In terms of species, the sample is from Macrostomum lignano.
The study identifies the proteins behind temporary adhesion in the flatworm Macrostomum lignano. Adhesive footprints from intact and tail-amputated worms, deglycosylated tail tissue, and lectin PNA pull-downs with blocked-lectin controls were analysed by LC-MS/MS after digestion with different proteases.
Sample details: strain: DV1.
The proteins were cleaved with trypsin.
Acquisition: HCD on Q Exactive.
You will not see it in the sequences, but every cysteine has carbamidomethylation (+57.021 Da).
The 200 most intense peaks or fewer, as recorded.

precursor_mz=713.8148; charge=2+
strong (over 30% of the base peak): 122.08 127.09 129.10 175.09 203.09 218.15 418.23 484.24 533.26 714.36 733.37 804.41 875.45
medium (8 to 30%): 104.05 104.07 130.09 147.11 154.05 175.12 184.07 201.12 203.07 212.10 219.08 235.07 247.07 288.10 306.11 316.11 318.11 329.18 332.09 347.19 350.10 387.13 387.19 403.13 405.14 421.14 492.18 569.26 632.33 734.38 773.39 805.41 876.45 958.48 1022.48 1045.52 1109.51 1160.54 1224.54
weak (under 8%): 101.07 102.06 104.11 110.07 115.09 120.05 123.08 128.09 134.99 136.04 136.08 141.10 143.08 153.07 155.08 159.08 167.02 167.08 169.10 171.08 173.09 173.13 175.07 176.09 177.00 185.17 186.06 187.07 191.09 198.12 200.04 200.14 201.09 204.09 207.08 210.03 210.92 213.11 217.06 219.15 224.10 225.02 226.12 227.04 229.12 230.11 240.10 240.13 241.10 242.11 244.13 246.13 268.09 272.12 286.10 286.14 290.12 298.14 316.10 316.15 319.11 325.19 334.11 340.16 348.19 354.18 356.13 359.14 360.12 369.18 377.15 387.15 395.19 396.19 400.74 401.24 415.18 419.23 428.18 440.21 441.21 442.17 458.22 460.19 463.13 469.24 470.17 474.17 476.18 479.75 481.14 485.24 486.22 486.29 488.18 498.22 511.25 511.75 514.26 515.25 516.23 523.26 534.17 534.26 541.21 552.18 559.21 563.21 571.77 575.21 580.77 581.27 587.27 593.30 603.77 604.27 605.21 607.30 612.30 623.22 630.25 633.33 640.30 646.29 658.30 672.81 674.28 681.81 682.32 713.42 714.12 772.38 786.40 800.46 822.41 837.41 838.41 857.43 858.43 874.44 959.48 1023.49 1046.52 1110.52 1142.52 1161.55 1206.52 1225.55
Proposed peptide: AMDSM(ox)AATVDAEAK (0.99)
Calculated monoisotopic mass: 1425.6116 Da
Share of listed intensity explained: 63%
Precursor neutral mass: 1425.615 Da
Residues the ladder does not order: A1-M2
Peak assignments: y1 (147.11), y2 (218.15), y3 (347.19), y4 (418.23), y5 (533.26), y6 (632.33), y7 (733.37), y8 (804.41), y9 (875.45), y10 (1022.48), y10 2+ (511.75), y11 (1109.51), y12 (1224.54), b2 (203.09), b3 (318.11), b4 (405.14), b5 (552.18), b6 (623.22), y1-H2O (129.10), y1-NH3 (130.09), y2-H2O (200.14), y2-NH3 (201.12), y3-H2O (329.18), y5-H2O (515.25), y5-NH3 (516.23), y8-H2O (786.40), y9-H2O (857.43), y10-CH4SO (958.48), y10-CH4SO 2+ (479.75), y11-CH4SO (1045.52), y12-CH4SO (1160.54), y12-H2O 2+ (603.77), b4-H2O (387.13), b5-CH4SO (488.18), b5-H2O (534.17), b6-CH4SO (559.21), b6-H2O (605.21), b7-CH4SO (630.25), a2 (175.09), a3 (290.12), a4 (377.15), parent-CH4SO 2+ (681.81), int(AA-CO) (115.09), int(AA) (143.08), int(AT-H2O) (155.08), int(DA-CO) (159.08), int(AT) (173.09), int(DS-CO) (175.07), int(DA) (187.07), int(M(ox)A-CO) (191.09), int(AE) (201.09), int(DS) (203.07), int(SM(ox)-H2O) (217.06), int(M(ox)A) (219.08), int(AAT-H2O) (226.12), int(SM(ox)) (235.07), int(AAT) (244.13), int(MD) (247.07), int(AEA) (272.12), int(VDA) (286.14), int(SM(ox)A-H2O) (288.10), int(TVD-H2O) (298.14), int(SM(ox)A) (306.11), int(MDS-H2O) (316.10), int(DAE) (316.11), int(TVD) (316.15), int(DSM(ox)-H2O) (332.09), int(MDS) (334.11), int(DSM(ox)) (350.10), int(DAEA) (387.15), int(ATVD) (387.19), int(VDAE) (415.18), int(DSM(ox)A) (421.14), int(MDSM(ox)) (481.14), imm E (102.06), imm M (104.05), a2 M+1 (176.09), b2 M+1 (204.09), y2 M+1 (219.15), b3 M+1 (319.11), y3 M+1 (348.19), y4 M+1 (419.23), y5 M+1 (534.26), y12-H2O 2+ M+1 (604.27), y6 M+1 (633.33), parent-CH4SO 2+ M+1 (682.32), y7 M+1 (734.38), y8 M+1 (805.41), y9-H2O M+1 (858.43), y9 M+1 (876.45), y10-CH4SO M+1 (959.48), y10 M+1 (1023.49), y11-CH4SO M+1 (1046.52), y11 M+1 (1110.52), y12-CH4SO M+1 (1161.55), y12 M+1 (1225.55)